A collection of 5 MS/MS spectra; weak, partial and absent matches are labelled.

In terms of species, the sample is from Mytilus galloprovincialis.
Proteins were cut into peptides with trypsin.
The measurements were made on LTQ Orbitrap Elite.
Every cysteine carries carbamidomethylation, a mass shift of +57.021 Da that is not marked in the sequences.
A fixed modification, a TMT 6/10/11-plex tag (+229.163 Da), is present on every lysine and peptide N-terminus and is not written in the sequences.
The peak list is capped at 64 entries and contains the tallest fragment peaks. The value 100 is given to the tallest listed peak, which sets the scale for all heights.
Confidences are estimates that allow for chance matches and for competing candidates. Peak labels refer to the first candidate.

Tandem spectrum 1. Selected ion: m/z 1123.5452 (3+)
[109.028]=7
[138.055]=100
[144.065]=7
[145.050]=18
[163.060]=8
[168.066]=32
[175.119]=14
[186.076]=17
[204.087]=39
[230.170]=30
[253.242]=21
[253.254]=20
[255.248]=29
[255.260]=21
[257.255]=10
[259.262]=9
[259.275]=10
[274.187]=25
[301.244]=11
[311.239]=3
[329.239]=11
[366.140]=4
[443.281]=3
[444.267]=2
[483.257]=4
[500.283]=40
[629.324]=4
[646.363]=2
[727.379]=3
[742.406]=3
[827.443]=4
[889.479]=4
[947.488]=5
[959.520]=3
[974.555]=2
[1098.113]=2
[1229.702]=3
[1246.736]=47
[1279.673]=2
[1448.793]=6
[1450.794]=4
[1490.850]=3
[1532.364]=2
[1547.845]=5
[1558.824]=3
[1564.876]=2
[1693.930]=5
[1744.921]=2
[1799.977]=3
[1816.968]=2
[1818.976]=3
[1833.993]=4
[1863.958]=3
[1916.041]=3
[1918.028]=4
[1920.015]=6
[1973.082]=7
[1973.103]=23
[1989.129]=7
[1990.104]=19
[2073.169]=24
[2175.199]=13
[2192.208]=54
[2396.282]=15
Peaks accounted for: 175.119 = y1 +R, 274.187 = y2 +V, 500.283 = y4 +PE, 629.324 = y5 +E, 742.406 = y6 +I, 889.479 = y7 +F, 1246.736 = y8 +K, 1448.793 = y10 +SD, 329.239 = b1 +V, 443.281 = b2 +N, 1490.850 = b9, 483.257 = y4-17, 1229.702 = y8-17, 727.379 = b5-17, 301.244 = a1, 138.055 = HexNAc fragment oxonium, 144.065 = HexNAc fragment oxonium, 168.066 = HexNAc-2H2O oxonium, 186.076 = HexNAc-H2O oxonium, 204.087 = HexNAc oxonium, 366.140 = HexHexNAc oxonium, 1279.673 = Y3^2, 2396.282 = Y2, 230.170 = intact tag
Peptide matches:
#1 VN[+1378.4757]VSDKFIEPEVR | very likely, 90%

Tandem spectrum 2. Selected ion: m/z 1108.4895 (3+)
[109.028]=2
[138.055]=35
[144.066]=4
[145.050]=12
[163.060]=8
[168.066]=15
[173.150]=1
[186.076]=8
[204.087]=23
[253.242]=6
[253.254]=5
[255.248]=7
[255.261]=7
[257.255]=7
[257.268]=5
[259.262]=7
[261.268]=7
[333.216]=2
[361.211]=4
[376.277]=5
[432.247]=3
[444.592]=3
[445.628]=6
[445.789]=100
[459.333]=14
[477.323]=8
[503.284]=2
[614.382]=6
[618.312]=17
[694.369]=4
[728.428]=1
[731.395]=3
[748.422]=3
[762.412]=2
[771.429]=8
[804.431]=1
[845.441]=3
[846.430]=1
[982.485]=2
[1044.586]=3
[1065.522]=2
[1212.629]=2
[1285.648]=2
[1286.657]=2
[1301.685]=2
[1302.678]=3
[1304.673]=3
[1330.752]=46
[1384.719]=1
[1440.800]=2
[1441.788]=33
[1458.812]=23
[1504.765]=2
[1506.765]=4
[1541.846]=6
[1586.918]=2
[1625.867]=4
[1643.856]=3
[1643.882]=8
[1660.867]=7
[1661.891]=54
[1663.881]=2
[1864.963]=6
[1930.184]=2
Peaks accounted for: 376.277 = y1 +K, 477.323 = y2 +T, 614.382 = y3 +H, 728.428 = y4 +N, 361.211 = b1 +M, 432.247 = b2 +A, 503.284 = b3 +A, 618.312 = b4 +D, 731.395 = b5 +L, 845.441 = b6 +N, 333.216 = a1, 138.055 = HexNAc fragment oxonium, 144.066 = HexNAc fragment oxonium, 168.066 = HexNAc-2H2O oxonium, 186.076 = HexNAc-H2O oxonium, 204.087 = HexNAc oxonium, 1458.812 = Y0, 1661.891 = Y1, 1864.963 = Y2
Peptide matches:
#1 MAADLN[+1864.6342]HTK | very likely, 90%

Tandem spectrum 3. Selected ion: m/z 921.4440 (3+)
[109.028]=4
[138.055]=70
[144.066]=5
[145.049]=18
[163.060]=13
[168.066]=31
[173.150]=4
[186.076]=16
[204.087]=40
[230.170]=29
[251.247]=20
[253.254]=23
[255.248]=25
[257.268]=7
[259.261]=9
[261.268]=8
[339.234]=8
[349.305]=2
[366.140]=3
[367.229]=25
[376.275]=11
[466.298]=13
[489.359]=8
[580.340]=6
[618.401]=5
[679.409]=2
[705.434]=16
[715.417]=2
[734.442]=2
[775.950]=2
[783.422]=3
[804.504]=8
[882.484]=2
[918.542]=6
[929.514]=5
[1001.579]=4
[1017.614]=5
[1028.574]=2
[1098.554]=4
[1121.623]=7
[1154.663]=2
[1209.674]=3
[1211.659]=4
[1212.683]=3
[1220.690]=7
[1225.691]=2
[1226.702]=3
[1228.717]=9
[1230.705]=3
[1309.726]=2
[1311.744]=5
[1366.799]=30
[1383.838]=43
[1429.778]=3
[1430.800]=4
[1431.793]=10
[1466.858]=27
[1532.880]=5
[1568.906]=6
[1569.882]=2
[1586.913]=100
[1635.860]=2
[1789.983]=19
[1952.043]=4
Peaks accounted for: 376.275 = y1 +K, 489.359 = y2 +L, 618.401 = y3 +E, 705.434 = y4 +S, 804.504 = y5 +V, 918.542 = y6 +N, 1017.614 = y7 +V, 367.229 = b1 +H, 466.298 = b2 +V, 580.340 = b3 +N, 679.409 = b4 +V, 339.234 = a1, 138.055 = HexNAc fragment oxonium, 144.066 = HexNAc fragment oxonium, 168.066 = HexNAc-2H2O oxonium, 186.076 = HexNAc-H2O oxonium, 204.087 = HexNAc oxonium, 366.140 = HexHexNAc oxonium, 1383.838 = Y0, 1586.913 = Y1, 1789.983 = Y2, 1952.043 = Y3, 230.170 = intact tag
Peptide matches:
#1 HVN[+1378.4757]VSELK | very likely, 90%

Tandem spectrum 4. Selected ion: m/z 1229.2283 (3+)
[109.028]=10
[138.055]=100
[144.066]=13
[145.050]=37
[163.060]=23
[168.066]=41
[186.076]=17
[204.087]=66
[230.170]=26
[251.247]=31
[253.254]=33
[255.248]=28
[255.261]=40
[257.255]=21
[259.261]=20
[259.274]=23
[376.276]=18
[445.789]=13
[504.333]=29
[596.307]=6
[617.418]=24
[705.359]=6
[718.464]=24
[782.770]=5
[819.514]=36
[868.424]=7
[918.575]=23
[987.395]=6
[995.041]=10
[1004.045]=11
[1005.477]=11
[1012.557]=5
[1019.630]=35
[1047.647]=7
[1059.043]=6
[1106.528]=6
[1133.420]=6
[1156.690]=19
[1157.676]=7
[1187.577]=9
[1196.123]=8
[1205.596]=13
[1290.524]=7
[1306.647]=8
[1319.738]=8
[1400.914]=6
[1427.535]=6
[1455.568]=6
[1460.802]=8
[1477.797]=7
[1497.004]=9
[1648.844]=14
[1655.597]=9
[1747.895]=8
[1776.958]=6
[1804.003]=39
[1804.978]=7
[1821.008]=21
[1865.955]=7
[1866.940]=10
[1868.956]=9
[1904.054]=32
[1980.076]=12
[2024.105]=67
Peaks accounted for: 376.276 = y1 +K, 504.333 = y2 +Q, 617.418 = y3 +L, 718.464 = y4 +T, 819.514 = y5 +T, 918.575 = y6 +V, 1019.630 = y7 +T, 1156.690 = y8 +H, 1319.738 = y9 +Y, 1460.802 = y11-17, 1187.577 = b9-17, 138.055 = HexNAc fragment oxonium, 144.066 = HexNAc fragment oxonium, 168.066 = HexNAc-2H2O oxonium, 186.076 = HexNAc-H2O oxonium, 204.087 = HexNAc oxonium, 1012.557 = Y1^2, 1821.008 = Y0, 2024.105 = Y1, 230.170 = intact tag
Peptide matches:
#1 N[+1864.6342]GTYHTVTTLQK | very likely, 90%

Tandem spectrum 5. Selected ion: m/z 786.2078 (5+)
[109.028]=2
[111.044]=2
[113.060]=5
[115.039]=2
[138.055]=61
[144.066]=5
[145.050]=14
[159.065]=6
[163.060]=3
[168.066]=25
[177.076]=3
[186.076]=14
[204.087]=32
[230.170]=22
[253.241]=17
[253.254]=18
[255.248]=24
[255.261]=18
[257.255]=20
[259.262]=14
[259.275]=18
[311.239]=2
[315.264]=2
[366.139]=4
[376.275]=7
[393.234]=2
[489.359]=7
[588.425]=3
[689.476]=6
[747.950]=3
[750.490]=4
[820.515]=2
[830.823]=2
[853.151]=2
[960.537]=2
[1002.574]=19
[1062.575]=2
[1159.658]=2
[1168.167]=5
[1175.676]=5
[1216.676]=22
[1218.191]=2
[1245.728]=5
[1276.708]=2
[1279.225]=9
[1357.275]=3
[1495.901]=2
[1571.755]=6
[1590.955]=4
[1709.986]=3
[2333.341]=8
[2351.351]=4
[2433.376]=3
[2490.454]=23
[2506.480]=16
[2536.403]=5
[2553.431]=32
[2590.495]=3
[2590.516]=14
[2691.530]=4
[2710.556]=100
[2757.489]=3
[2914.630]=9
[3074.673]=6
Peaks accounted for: -
Peptide matches: no confident match